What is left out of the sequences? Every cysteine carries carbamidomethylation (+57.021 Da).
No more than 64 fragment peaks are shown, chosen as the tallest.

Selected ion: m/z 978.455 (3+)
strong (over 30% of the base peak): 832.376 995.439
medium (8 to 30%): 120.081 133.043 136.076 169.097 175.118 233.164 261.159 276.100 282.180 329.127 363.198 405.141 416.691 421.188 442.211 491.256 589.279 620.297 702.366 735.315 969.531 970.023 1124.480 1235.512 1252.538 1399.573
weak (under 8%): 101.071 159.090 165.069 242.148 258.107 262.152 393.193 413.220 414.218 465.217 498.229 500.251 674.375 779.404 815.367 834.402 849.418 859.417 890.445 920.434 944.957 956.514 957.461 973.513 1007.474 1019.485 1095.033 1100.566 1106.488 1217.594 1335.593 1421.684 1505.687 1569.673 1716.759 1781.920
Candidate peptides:
  FLCPAIMSPSLFGLM[Oxidation]QEYPDEQTSR - 0.99
Modified residues: oxidation on M15 | Formula: C129H197N31O41S3 | Monoisotopic mass: 2932.3445 Da | Share of listed intensity explained: 83% | Bonds covered: 18 of 24 | Observed mass: 2932.343 Da | Order not fixed by the main ion series: F1-L2, P4-A5, M7-S8, P9-L11, P19-D20
Matched peaks:
101.071 Q immonium
120.081 F immonium
133.043 C(cam) immonium
136.076 Y immonium
169.097 PA internal
175.118 y1
233.164 a2
258.107 QE internal
261.159 b2
262.152 y2
276.100 M[Oxidation]Q internal
282.180 PAI internal
329.127 CPA internal
363.198 y3
393.193 a3
405.141 M[Oxidation]QE internal
413.220 PAIM internal
416.691 y7^2+
421.188 b3
442.211 LCPA internal
465.217 FGLM[Oxidation] internal
491.256 y4
498.229 y8^2+
500.251 PAIMS internal
589.279 b5
620.297 y5
674.375 a6
702.366 b6
832.376 y7
920.434 b8
995.439 y8
1124.480 y9
1217.594 b11
1235.512 y10-NH3
1252.538 y10
1335.593 y11-CH4SO
1399.573 y11
1421.684 b13
1505.687 y13-CH4SO
1569.673 y13
1716.759 y14

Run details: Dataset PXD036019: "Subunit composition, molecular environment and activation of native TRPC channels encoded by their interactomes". The study covers Mus musculus and Rattus norvegicus. Sample conditions: material: brain plasma membrane-enriched fraction; genotype: TRPC1 knockout; treatment: affinity purification with anti-TRPC1 antibodies (1A+1B); extract: solubilised in ComplexioLyte CL-91. Digestion was done with trypsin.